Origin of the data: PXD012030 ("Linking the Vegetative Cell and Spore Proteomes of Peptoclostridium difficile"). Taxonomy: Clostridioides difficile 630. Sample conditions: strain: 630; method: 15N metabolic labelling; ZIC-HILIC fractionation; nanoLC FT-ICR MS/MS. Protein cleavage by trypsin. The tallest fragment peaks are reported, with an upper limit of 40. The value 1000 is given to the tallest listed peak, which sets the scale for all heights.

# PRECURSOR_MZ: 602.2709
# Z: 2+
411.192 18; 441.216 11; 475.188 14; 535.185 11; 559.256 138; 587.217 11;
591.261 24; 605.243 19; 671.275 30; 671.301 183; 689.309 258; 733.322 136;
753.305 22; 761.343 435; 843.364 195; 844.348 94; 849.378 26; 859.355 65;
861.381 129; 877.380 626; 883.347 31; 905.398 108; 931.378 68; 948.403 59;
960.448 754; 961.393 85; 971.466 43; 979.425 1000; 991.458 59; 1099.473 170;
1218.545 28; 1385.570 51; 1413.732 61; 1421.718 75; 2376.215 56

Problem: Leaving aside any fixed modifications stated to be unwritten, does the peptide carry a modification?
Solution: No, there is none to report.

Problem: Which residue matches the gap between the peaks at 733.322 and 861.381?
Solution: That is a gap of 128.059, so it matches glutamine (Q) (residue mass 128.059).

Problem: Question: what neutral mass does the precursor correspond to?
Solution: It comes to 1202.527 Da, via (m/z − 1.00728) × 2.

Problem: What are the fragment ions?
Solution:
441.216	y(3) +MYK
733.322	y(5) +YE
861.381	y(6) +Q
960.448	y(7) +V
843.364	y(6)-H2O
844.348	y(6)-NH3
587.217	int(YEMY)

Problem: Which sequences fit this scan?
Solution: NEVQYEMYK
ID confidence: 99%

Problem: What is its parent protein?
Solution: Ferredoxin/flavodoxin oxidoreductase,alpha subunit (CD630_01160, Q18CK8), residues 236 to 244.

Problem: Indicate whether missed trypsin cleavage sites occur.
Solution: There are none.

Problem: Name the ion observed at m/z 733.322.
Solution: Ion: y(5). m/z: 733.322. Corresponds to the last 5 residues (YEMYK), charge 1+.